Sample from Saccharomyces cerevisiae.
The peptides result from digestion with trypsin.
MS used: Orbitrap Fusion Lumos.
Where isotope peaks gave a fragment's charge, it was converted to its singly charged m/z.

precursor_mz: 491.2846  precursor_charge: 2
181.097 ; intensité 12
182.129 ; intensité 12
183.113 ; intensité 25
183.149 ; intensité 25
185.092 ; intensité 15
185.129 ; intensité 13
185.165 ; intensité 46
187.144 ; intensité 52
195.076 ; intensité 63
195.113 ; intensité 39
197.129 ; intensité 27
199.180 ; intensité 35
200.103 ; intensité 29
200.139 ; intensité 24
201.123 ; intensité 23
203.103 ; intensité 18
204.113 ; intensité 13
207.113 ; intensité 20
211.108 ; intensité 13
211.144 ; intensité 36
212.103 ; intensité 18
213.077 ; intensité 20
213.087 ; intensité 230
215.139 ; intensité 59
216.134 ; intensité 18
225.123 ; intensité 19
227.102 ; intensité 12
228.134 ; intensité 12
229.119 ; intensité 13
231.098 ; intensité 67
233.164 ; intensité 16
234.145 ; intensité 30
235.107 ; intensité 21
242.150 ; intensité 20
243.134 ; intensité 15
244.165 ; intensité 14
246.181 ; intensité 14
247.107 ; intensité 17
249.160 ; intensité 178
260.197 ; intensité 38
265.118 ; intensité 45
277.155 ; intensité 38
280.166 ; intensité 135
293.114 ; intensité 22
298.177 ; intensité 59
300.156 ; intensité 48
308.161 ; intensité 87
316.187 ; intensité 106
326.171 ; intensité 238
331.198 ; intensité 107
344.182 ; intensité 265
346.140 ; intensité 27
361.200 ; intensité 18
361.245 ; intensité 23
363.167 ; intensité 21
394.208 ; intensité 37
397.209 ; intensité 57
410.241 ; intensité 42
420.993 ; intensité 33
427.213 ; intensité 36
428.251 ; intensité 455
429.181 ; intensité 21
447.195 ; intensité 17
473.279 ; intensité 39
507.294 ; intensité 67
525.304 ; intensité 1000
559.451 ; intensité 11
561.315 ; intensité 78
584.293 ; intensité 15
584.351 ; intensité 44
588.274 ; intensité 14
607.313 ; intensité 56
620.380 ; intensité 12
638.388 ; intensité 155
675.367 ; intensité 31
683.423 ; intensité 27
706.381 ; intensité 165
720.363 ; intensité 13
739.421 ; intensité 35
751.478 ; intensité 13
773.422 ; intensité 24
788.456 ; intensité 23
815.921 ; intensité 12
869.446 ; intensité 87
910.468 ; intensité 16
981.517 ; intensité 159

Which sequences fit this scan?
[Acetyl]-STLIPPPSK (prob. 99%)

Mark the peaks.
234.145 [y2 +SK]; 331.198 [y3 +P]; 428.251 [y4 +P]; 525.304 [y5 +P]; 638.388 [y6 +I]; 751.478 [y7 +L]; 231.098 [b2 +[Acetyl]-ST]; 344.182 [b3 +L]; 216.134 [y2-H2O]; 410.241 [y4-H2O]; 507.294 [y5-H2O]; 620.380 [y6-H2O]; 213.087 [b2-H2O]; 326.171 [b3-H2O]; 203.103 [a2]; 316.187 [a3]; 183.149 [internal-IP-CO]; 185.092 [internal-PS]; 187.144 [internal-TL-CO]; 195.113 [internal-PP]; 197.129 [internal-TL-H2O]; 211.144 [internal-IP]; 215.139 [internal-TL]